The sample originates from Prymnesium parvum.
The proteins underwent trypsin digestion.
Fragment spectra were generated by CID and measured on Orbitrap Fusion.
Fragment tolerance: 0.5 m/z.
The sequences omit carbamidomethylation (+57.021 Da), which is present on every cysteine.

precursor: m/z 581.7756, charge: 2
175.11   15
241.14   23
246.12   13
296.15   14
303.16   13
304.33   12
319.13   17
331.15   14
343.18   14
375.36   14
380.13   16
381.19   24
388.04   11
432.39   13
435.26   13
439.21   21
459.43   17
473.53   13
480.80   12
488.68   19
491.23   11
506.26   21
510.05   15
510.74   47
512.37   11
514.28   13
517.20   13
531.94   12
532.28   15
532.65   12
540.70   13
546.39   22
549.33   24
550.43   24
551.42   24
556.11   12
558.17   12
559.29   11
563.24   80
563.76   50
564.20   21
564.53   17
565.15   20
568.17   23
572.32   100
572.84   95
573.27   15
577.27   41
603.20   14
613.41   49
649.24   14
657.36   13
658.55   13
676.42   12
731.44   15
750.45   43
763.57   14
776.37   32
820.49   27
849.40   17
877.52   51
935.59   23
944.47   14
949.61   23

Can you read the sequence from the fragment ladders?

The uncharged mass of the precursor at m/z 581.7756 (2+) is 1161.537 Da.

Stepping through the y ions from the C-terminus, beginning from water plus a proton (19.018):
y1 175.11: +156.09 = R
y3 375.36: +200.25 = tentatively A + E, or L/I + S, or T + V, order unknown
y4 506.26: +130.90 = M
y5 577.27: +71.01 = A
y6 676.42: +99.15 = V
y7 763.57: +87.15 = S
y8 820.49: +56.92 = G
y9 949.61: +129.12 = E
From: last y ion; to: whole peptide (MH+); difference: 212.93 = tentatively G + R, or N + V, order unknown

b-ion series, N-terminus onward, starting at 1.007 (a proton):
b ion 343.18: +342.17 = tentatively R + W, order unknown
b ion 657.36: +314.18 = tentatively K/Q + W, order unknown

Partial sequence: [gap 212.93]EGSVAM[gap 200.25]R.

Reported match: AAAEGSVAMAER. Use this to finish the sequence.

AAA weighs 213.111, for the gap of 212.93.
AE weighs 200.080, for the gap of 200.25.
Whole peptide: calculated 1161.545 Da, measured 1161.537.

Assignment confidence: 99%
Annotation: 572.32 is p-H2O^2 | 510.74 is y10^2 | 577.27 is y5 | 820.49 is y8 | 949.61 is y9 | 546.39 is y11^2 | 506.26 is y4 | 175.11 is y1 | 375.36 is y3 | 763.57 is y7 | 343.18 is b4 | 657.36 is b8 | 676.42 is y6